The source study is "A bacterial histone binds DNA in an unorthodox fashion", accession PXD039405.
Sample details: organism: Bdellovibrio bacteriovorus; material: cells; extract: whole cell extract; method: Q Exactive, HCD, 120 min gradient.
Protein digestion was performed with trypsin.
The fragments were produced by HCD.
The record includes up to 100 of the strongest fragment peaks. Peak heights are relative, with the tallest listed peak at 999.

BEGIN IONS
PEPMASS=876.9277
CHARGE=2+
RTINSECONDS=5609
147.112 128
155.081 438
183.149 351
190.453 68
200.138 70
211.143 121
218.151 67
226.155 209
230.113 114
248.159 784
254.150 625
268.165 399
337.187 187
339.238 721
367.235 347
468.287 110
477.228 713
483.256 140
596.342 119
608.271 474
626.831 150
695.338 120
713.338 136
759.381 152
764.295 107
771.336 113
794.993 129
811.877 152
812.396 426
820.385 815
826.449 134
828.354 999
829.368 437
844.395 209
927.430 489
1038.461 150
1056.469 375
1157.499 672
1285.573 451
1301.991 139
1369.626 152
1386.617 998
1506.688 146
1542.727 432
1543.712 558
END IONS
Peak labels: 147.112 y1, 248.159 y2, 477.228 y5, 608.271 y6, 771.336 y7, 828.354 y8, 927.430 y9, 1056.469 y10, 1157.499 y11, 1285.573 y12, 1386.617 y13, 1542.727 y15, 820.385 y16++, 211.143 b2, 268.165 b3, 367.235 b4, 468.287 b5, 596.342 b6, 1038.461 y10-H2O, 811.877 y16-NH3++, 183.149 a2, 339.238 a4, 155.081 int PG, 230.113 int TQ, 254.150 int PGV, 483.256 int PGVTQ
Candidates:
1. LPGVTQTEVGYMGGDTK	0.99
PTMs: none; Chemical formula: C75H121N19O27S; Calculated mass: 1751.8400 Da; Error: +0.5 ppm; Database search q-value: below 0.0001; Protein: Peptide methionine sulfoxide reductase MsrA (msrA, Q6MP12); Measured neutral mass: 1751.841 Da